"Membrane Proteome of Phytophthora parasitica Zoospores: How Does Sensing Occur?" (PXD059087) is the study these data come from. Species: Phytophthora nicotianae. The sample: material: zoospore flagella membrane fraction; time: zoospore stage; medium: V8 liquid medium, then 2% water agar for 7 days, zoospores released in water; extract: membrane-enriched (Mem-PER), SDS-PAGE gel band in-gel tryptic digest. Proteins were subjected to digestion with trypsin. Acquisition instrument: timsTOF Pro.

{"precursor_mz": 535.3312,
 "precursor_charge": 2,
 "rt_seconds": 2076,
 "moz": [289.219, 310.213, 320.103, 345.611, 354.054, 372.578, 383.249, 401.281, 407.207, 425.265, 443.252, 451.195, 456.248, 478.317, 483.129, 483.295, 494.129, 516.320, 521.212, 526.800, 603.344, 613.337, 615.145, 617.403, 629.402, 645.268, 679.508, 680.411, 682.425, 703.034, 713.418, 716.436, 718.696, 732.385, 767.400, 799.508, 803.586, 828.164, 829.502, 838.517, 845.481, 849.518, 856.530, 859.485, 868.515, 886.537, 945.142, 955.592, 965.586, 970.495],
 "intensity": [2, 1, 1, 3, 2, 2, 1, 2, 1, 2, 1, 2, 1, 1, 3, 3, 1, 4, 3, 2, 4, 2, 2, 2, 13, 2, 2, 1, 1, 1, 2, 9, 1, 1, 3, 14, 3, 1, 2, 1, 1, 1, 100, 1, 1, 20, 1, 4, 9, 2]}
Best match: NVGGLLDIIR
Reliability: 90%
Precursor error: +17.5 ppm
Cleavages seen: 6 of 9
From protein: Eukaryotic translation initiation factor 3 subunit M (AM587_10012272, W2MJJ7)
Protein's organism: Phytophthora nicotianae
Order taken from the database: G4-L5, I8-R10
Marked peaks: y3 (401.281) | y4 (516.320) | p-17^2 (526.800) | y5 (629.402) | y7 (799.508) | y8-18 (838.517) | y8 (856.530) | y9 (955.592)